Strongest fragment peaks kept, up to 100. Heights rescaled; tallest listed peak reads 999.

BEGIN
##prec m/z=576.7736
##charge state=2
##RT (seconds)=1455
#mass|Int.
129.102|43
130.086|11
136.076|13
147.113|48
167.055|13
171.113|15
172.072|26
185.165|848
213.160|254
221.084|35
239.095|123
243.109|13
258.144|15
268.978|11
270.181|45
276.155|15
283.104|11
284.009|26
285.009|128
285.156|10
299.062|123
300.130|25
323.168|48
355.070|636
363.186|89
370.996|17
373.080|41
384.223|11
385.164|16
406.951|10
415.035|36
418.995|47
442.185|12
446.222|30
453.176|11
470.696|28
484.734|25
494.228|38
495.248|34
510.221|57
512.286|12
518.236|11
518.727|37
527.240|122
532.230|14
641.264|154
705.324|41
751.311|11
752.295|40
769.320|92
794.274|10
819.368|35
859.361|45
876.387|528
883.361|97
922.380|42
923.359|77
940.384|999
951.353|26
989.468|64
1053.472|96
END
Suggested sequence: VLGNQMM(+15.99)SEK
Probability correct: 65%
Could also be: VLGNQM(+15.99)MSEK - 35%
Source protein: Rho GTPase-activating protein 19 (ARHGAP19, Q14CB8)
Organism: Homo sapiens
Precursor neutral mass: 1151.533 Da
Annotation (best match): y1-H2O 129.102; y1-NH3 130.086; y1 147.113; LG internal 171.113; GN internal 172.072; a2 185.165; b2 213.160; NQ internal 243.109; y2-H2O 258.144; b3 270.181; y2 276.155; LGN internal 285.156; GNQ internal 300.130; y3 363.186; b4 384.223; y6 2+ 385.164; y7 2+ 442.185; y4-CH4SO 446.222; y8 2+ 470.696; y4 510.221; b5 512.286; y9-H2O 2+ 518.236; y9-NH3 2+ 518.727; y9 2+ 527.240; y5 641.264; y6-CH4SO 705.324; y6-H2O 751.311; y6-NH3 752.295; y6 769.320; y7-CH4SO 819.368; y8-CH4SO 876.387; y7 883.361; y8-H2O 922.380; y8-NH3 923.359; y8 940.384; y9-CH4SO 989.468; y9 1053.472

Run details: The origin of the sample is Homo sapiens. The proteins were cleaved with trypsin. Precursor fragmentation: HCD.